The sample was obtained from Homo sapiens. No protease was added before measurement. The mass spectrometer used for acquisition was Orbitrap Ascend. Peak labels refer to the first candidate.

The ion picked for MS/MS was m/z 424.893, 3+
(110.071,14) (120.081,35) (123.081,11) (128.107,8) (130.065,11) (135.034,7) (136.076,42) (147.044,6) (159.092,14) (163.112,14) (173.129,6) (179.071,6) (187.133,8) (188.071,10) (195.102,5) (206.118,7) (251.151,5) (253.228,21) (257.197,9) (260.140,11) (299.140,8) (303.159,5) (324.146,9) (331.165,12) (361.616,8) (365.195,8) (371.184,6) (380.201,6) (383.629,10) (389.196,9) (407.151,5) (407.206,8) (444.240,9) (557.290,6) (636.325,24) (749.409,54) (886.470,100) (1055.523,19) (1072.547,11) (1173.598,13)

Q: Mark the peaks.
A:
- 636.325: y4
- 749.409: y5 +L
- 886.470: y6 +H
- 1072.547: y7 +W
- 1173.598: y8 +T
- 1055.523: y7-NH3
- 173.129: a2
- 251.151: internal-HL
- 324.146: internal-WH
- 110.071: imm. H
- 120.081: imm. F
- 159.092: imm. W

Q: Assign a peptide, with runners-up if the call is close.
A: VTWHLQRFW (confidence 0.99)

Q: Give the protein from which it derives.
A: Fatty acid hydroxylase domain-containing protein 2 (FAXDC2, Q96IV6), residues 45 to 53.

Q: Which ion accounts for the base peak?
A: The peak at m/z 886.470 is assigned to y6, which represents the last 6 residues (HLQRFW), charge 1+.